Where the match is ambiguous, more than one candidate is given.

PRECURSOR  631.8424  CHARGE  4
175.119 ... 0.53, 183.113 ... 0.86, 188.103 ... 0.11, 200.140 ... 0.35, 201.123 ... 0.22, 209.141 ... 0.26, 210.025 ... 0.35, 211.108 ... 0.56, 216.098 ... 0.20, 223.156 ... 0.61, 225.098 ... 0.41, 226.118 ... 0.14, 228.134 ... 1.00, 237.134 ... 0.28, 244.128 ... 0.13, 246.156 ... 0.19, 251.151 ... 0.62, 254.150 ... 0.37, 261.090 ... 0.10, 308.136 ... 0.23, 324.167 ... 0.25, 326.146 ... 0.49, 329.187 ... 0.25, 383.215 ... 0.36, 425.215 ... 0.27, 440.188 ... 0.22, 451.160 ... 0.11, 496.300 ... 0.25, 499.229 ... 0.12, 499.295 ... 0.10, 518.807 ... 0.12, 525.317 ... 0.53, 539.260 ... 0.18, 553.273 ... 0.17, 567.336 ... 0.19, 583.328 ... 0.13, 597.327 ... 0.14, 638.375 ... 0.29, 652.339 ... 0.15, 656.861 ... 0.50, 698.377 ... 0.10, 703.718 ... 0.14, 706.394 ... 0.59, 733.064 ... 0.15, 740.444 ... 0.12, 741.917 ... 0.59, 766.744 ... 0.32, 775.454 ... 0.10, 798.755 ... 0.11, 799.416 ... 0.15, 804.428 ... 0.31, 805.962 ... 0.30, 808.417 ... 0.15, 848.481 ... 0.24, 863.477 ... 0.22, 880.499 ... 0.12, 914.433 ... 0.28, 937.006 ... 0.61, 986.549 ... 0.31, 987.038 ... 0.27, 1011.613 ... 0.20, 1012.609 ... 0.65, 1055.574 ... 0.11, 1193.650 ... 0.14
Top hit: LNTSHVFDKAVFERELAALHAR, almost certain, 99%
PTMs: none
Share of listed intensity explained: 69%
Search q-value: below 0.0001
Residues the ladder does not order: E15-L16
Fragment annotation: 175.119 [y1] | 246.156 [y2] | 383.215 [y3] | 496.300 [y4] | 567.336 [y5] | 638.375 [y6] | 880.499 [y8] | 518.807 [y9²⁺] | 583.328 [y10²⁺] | 656.861 [y11²⁺] | 706.394 [y12²⁺] | 741.917 [y13²⁺] | 805.962 [y14²⁺] | 863.477 [y15²⁺] | 937.006 [y16²⁺] | 986.549 [y17²⁺] | 703.718 [y18³⁺] | 804.428 [y21³⁺] | 228.134 [b2] | 329.187 [b3] | 553.273 [b5] | 652.339 [b6] | 799.416 [b7] | 914.433 [b8] | 211.108 [b2-NH3] | 200.140 [a2] | 188.103 [internal NT-CO] | 209.141 [internal HV-CO] | 216.098 [internal NT] | 223.156 [internal LH-CO] | 225.098 [internal SH] | 237.134 [internal HV] | 244.128 [internal DK] | 251.151 [internal LH] | 308.136 [internal TSH-H2O] | 324.167 [internal SHV] | 326.146 [internal TSH] | 425.215 [internal TSHV] | 440.188 [internal NTSH] | 499.229 [internal HVFD]

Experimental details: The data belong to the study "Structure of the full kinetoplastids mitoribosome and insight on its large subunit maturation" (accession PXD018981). The study covers Leishmania tarentolae and Trypanosoma cruzi cruzi. Cleavage enzyme: trypsin. The peptide ions were fragmented by HCD; the mass spectrometer was Q Exactive.